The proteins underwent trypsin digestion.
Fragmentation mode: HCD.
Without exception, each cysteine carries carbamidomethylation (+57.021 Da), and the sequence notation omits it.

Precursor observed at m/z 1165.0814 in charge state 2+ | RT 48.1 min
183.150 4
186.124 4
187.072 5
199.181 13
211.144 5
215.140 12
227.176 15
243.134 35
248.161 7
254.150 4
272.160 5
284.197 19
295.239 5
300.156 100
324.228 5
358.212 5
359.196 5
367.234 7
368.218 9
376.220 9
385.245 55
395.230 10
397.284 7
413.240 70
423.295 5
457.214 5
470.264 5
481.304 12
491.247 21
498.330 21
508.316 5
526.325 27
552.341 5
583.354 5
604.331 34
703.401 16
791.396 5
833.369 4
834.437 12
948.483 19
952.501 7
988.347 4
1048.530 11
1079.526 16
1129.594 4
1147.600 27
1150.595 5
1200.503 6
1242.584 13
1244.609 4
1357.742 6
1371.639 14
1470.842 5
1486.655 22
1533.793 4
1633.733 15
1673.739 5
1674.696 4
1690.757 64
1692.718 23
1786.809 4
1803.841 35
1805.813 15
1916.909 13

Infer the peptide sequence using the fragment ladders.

Charge 2+ and m/z 1165.0814 put the neutral mass of the precursor at 2328.148 Da.

y ladder, starting at 19.018 for water plus a proton, read from the C-terminus:
y2 248.161: +229.143 = tentatively K + T, order unknown
y3 376.220: +128.059 = Q
y4 491.247: +115.027 = D
y5 604.331: +113.084 = L/I
y6 703.401: +99.070 = V
y7 834.437: +131.036 = M
y8 948.483: +114.046 = N
y9 1079.526: +131.043 = M
y10 1242.584: +163.058 = Y
y11 1371.639: +129.055 = E
y12 1486.655: +115.016 = D
y13 1633.733: +147.078 = F
y14 1690.757: +57.024 = G
y15 1803.841: +113.084 = L/I
y16 1916.909: +113.068 = L/I
From: last y ion; to: whole peptide (MH+); difference: 412.25 = an unassigned stretch

Stepping through the b ions from the N-terminus, beginning from a proton (1.007):
b2 243.134: +242.127 = tentatively E + L/I, or K + N, order unknown
b3 300.156: +57.022 = G
b4 413.240: +113.084 = L/I
b5 526.325: +113.085 = L/I

Partial sequence: <gap 242.127>GLLLGFDEYMNMVLDQ<gap 229.143>. Each L may be isoleucine.

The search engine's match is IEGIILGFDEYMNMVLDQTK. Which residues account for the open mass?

242.127: IE, 242.127 by calculation
229.143: TK, 229.143 by calculation
Calculated mass 2328.138 Da; observed 2328.148 Da.

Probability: 0.99
Matched peaks:
248.161,y2
376.220,y3
491.247,y4
604.331,y5
703.401,y6
834.437,y7
948.483,y8
1079.526,y9
1242.584,y10
1371.639,y11
1486.655,y12
1633.733,y13
1690.757,y14
1803.841,y15
1916.909,y16
243.134,b2
300.156,b3
413.240,b4
526.325,b5
358.212,y3-H2O
359.196,y3-NH3
1786.809,y15-NH3
395.230,b4-H2O
508.316,b5-H2O
215.140,a2
272.160,a3
385.245,a4
498.330,a5
187.072,int EG
199.181,int II-CO
227.176,int II
284.197,int GII
397.284,int GIIL